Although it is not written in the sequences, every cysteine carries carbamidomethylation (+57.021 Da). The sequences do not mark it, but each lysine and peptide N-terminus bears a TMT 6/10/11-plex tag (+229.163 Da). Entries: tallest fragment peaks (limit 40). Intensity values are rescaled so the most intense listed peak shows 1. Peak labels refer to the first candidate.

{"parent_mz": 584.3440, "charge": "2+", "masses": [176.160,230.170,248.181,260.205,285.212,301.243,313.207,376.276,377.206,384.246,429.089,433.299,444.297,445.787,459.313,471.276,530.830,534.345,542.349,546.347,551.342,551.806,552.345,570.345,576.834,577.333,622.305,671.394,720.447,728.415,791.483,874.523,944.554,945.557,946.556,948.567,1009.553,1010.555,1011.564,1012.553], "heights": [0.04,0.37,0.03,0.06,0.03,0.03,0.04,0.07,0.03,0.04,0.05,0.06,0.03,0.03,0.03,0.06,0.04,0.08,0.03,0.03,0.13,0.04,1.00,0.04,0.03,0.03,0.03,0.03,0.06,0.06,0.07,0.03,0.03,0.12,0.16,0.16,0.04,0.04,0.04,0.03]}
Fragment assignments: 230.170 (tag ion); 376.276 (y1+); 377.206 (b1+); 384.246 (b2-CH4SO+); 433.299 (y2+); 471.276 (b3-CH4SO+); 534.345 (y3+); 552.345 (precursor-CH4SO++); 570.345 (b4-CH4SO+); 671.394 (b5-CH4SO+); 720.447 (y5+); 728.415 (b6-CH4SO+); 791.483 (y6+)
Likeliest peptide: M[+15.9949]ASVTGK
Chance of being right: 90%
Alternative assignments: none close
Calculated mass: 1166.6735 Da
Mass error: -0.0 ppm
Cleavages seen: 5 of 6
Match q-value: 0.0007
Protein match: Glycerol-3-phosphate dehydrogenase, mitochondrial (Gpd2, P35571)
Location: 511-517
Observed mass: 1166.673 Da

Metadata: The sample originates from Rattus norvegicus. Experimental condition: strain: INS-1E; material: cell lysate; medium: Krebs-Ringer bicarbonate HEPES buffer; multiplexed conditions: high glucose 16.7 mM and low glucose 2.5 mM at 5, 30 and 60 min. Proteolytic enzyme: trypsin. Which instrument? LTQ Orbitrap Elite.